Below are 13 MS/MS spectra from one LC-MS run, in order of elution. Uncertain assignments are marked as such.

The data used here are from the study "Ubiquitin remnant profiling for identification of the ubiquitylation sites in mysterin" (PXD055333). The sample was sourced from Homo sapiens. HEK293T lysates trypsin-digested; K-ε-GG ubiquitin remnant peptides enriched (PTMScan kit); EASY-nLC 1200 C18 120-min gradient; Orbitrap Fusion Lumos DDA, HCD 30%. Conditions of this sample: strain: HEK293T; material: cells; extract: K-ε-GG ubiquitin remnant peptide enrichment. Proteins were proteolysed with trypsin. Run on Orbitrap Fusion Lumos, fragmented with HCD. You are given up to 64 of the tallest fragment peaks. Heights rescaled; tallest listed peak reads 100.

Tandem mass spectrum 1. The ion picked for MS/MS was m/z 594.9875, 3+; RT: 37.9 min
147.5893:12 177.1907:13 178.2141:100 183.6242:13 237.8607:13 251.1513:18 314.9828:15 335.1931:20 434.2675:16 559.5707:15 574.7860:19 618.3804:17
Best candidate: LHAATSK[GG]NNNLAVTSK
ID confidence: 0.90
Elemental formula: C74H127N25O26 | Stretches of unproven order: L1-H2, A3-N10, L11-A12, T14-K16
Peak labels: 251.1513 [b2]; 335.1931 [y3]; 434.2675 [y4]; 574.7860 [b10-NH3++]; 618.3804 [y6]

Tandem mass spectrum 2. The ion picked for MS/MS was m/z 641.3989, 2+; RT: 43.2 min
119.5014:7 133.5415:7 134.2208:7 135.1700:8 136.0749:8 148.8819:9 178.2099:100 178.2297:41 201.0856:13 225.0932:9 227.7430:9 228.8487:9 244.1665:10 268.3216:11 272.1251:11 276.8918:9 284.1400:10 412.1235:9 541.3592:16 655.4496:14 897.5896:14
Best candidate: AEAIK[GG]ALVKPK
ID confidence: 0.95
Elemental formula: C58H104N16O16 | Stretches of unproven order: A1-E2, A6-K9, P10-K11
Peak labels: 201.0856 [b2]; 244.1665 [y2]; 272.1251 [b3]; 541.3592 [y9++]; 655.4496 [y6]; 897.5896 [y7]

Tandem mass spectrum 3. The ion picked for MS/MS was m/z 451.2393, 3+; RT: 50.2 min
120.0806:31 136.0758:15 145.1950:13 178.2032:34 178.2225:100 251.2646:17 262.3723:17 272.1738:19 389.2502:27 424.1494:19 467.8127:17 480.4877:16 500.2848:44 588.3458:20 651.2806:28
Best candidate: FM[Oxidation]ELNLAQK[GG]K
ID confidence: 0.75
Alternatives: FM[Oxidation]ELNLAQKK[GG], probability 0.15
The doubt is over which residue is modified.
Peak labels (first sequence): 120.0806 [imm. F]; 389.2502 [y2]; 424.1494 [b3]; 500.2848 [y3-NH3]; 588.3458 [y4]; 651.2806 [b5]

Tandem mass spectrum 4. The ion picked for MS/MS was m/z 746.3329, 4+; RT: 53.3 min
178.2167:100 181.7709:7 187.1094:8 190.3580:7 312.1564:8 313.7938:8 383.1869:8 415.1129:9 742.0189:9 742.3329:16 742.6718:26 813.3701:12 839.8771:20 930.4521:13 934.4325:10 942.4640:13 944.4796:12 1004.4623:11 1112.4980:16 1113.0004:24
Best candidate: SNDDLDVSESK[GG]GC[Carbamidomethyl]MEEKPQEVQTSR
ID confidence: 0.55
Peak labels: 415.1129 [b4-NH3]; 813.3701 [y20+++]; 839.8771 [y14++]; 944.4796 [y8]; 1004.4623 [y16++]; 1112.4980 [y18++]; 1113.0004 [y18++ M+1]

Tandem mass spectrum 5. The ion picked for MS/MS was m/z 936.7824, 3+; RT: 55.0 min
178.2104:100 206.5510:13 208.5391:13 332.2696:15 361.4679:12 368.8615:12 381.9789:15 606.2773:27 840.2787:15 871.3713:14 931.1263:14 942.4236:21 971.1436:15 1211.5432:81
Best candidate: SGLQQGK[GG]GNVDGVAATPTAASASC[Carbamidomethyl]QYR
ID confidence: 0.60
Peak labels: 606.2773 [y11++]; 871.3713 [y7]; 942.4236 [y8]; 1211.5432 [y11]

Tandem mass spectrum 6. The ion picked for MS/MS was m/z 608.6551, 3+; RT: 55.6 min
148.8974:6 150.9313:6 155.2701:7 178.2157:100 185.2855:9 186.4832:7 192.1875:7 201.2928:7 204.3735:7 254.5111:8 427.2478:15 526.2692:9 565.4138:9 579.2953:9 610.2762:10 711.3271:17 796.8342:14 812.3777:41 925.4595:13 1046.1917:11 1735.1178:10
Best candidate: QTVQSK[GG]ILTTGENYK
ID confidence: 0.90
Elemental formula: C78H130N22O28 | Stretches of unproven order: Q1-I7, G11-K15
Peak labels: 526.2692 [b5-H2O]; 610.2762 [y5]; 711.3271 [y6]; 812.3777 [y7]; 925.4595 [y8]

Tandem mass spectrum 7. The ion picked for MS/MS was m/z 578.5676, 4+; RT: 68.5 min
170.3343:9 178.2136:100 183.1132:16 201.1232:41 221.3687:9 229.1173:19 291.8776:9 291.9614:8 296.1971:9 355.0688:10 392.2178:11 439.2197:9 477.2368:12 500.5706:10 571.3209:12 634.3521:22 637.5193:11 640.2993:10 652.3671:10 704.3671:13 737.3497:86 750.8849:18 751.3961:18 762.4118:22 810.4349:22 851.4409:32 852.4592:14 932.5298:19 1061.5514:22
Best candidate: EVIDLLKPDQVEGIQK[GG]SGTK
ID confidence: 0.90
Elemental formula: C100H171N27O35 | Stretches of unproven order: E1-V2, I3-K7, P8-V11, G13-I14, S17-K20
Peak labels: 201.1232 [a2]; 229.1173 [b2]; 392.2178 [y4]; 439.2197 [b4-H2O]; 571.3209 [internal IQK[GG]S]; 634.3521 [y5]; 750.8849 [y13++]; 762.4118 [y6]; 932.5298 [y8]; 1061.5514 [y9]

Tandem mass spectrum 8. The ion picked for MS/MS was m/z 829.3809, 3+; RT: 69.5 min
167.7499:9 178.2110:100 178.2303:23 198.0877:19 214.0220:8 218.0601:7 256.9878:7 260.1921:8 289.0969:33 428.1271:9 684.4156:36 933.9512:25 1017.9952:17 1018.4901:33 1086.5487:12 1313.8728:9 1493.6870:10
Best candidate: GC[Carbamidomethyl]AYPAPYLDEYGETDPGLK[GG]R
ID confidence: 0.90
Elemental formula: C109H160N28O37S | Stretches of unproven order: G1-C2, P5-A6, P7-L9, D10-Y12, G13-D16, P17-R21
Peak labels: 218.0601 [b2]; 289.0969 [b3]; 684.4156 [y5]; 933.9512 [y15++]; 1017.9952 [y17++]; 1018.4901 [y17++ M+1]; 1086.5487 [y9]; 1493.6870 [y12]

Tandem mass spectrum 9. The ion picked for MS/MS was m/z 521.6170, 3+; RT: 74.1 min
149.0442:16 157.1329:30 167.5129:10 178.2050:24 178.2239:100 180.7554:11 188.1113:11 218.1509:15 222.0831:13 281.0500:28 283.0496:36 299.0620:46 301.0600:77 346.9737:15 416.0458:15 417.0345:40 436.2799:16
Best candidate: AIDMFNK[GG]AINLAK
ID confidence: 0.40
Alternatives: AIDMFNKAINLAK[GG], probability 0.20
The doubt is over which residue is modified.
Peak labels (first sequence): 157.1329 [a2]; 218.1509 [y2]; 436.2799 [y7++]

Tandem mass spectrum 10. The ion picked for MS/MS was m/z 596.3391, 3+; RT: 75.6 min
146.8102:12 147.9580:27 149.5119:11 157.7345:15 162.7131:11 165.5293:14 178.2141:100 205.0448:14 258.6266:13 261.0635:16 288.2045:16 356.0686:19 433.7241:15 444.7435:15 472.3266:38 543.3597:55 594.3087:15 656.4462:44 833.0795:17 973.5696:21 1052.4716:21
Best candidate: GGVGK[GG]STISTELALALR
ID confidence: 0.90
Elemental formula: C76H135N23O26 | Stretches of unproven order: G1-I8, S9-E11, L14-A15, L16-R17
Peak labels: 288.2045 [y2]; 472.3266 [y4]; 543.3597 [y5]; 656.4462 [y6]; 973.5696 [y9]

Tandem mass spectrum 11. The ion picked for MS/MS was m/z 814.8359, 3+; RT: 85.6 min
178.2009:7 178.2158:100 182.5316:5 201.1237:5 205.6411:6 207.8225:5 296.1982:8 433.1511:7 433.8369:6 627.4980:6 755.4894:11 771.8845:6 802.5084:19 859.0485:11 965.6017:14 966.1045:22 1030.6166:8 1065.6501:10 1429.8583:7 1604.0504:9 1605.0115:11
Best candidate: VPLAESK[GG]LLPAKRGLLEKPLR
ID confidence: 0.50
Alternatives: VPLAESKLLPAK[GG]RGLLEKPLR, probability 0.05
The doubt is over which residue is modified.
Peak labels (first sequence): 755.4894 [y6]; 802.5084 [y14++]; 1065.6501 [b9]; 1604.0504 [y14]

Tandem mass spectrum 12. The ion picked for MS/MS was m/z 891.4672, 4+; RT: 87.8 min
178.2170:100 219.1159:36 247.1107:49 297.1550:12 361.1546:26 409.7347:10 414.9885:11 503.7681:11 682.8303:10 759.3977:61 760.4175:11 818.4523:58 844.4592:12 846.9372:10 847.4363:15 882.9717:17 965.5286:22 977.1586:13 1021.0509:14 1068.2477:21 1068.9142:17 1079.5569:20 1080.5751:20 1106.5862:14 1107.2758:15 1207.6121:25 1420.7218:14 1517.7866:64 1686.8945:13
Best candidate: M[Oxidation]VNPTTVLESPHSLPAK[GG]LPGGVQNFPQFSALR
ID confidence: 0.90
Elemental formula: C159H252N44O47S | Stretches of unproven order: M1-V2, P4-L14, P15-L18, G20-V22, P26-R32
Peak labels: 219.1159 [a2]; 247.1107 [b2]; 297.1550 [b3-CH4SO]; 361.1546 [b3]; 409.7347 [y7++]; 759.3977 [y14++]; 818.4523 [y7]; 965.5286 [y8]; 1021.0509 [y18++]; 1068.2477 [y29+++]; 1079.5569 [y9]; 1207.6121 [y10]; 1420.7218 [y13]; 1517.7866 [y14]

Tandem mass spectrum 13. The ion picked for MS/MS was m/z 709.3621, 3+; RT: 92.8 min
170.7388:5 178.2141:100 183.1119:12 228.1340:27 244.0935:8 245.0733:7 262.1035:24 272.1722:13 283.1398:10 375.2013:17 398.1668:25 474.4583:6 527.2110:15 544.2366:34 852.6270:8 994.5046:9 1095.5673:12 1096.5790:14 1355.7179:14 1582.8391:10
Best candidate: LNFLTK[GG]IHEMLQPGQDQ
ID confidence: 0.90
Elemental formula: C93H148N26O29S | Stretches of unproven order: L1-N2, L4-Q12, P13-Q15, D16-Q17
Peak labels: 228.1340 [b2]; 244.0935 [y2-H2O]; 245.0733 [y2-NH3]; 262.1035 [y2]; 283.1398 [internal QPG]; 375.2013 [b3]; 398.1668 [internal PGQD]; 527.2110 [y5-NH3]; 544.2366 [y5]; 1582.8391 [b12]